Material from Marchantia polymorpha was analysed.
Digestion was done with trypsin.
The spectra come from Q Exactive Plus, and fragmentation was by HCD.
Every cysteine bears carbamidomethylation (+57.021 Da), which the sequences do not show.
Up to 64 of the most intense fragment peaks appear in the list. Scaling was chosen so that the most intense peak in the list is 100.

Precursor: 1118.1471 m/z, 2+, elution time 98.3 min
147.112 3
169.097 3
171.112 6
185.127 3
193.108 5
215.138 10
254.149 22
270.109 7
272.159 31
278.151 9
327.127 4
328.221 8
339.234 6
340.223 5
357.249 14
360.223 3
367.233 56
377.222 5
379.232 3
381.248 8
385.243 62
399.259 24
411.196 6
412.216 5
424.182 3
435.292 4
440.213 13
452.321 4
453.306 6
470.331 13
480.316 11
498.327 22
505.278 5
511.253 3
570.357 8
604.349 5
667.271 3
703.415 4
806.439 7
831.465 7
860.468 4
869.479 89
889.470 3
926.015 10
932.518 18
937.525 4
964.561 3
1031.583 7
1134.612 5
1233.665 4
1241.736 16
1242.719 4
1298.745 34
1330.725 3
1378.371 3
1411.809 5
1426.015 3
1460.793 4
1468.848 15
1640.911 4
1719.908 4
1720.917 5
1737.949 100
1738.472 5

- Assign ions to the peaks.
  147.112  y1+
278.151  y2+
377.222  y3+
505.278  y4+
604.349  y5+
703.415  y6+
831.465  y8+
932.518  y9+
1031.583  y10+
1241.736  y12+
1298.745  y13+
1411.809  y14+
1468.848  y15+
1640.911  y17+
1737.949  y18+
869.479  y18++
926.015  y19++
171.112  b2+
272.159  b3+
385.243  b4+
498.327  b5+
937.525  b10+
1720.917  y18-NH3+
860.468  y18-H2O++
254.149  b3-H2O+
367.233  b4-H2O+
480.316  b5-H2O+
806.439  b9-H2O+
357.249  a4+
470.331  a5+
215.138  internal TL
270.109  internal PGD
327.127  internal PGDG
328.221  internal TLL
381.248  internal LLPG
440.213  internal PGDGI

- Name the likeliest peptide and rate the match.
  #1 AVTLLPGDGIGPLVTGAVVQVMK (0.99)

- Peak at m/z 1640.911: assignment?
  At m/z 1640.911: y17+, corresponding to the last 17 residues (GDGIGPLVTGAVVQVMK), charge 1+.

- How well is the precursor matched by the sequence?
  From the calculated m/z, 1118.1427, an error of +3.9 ppm follows.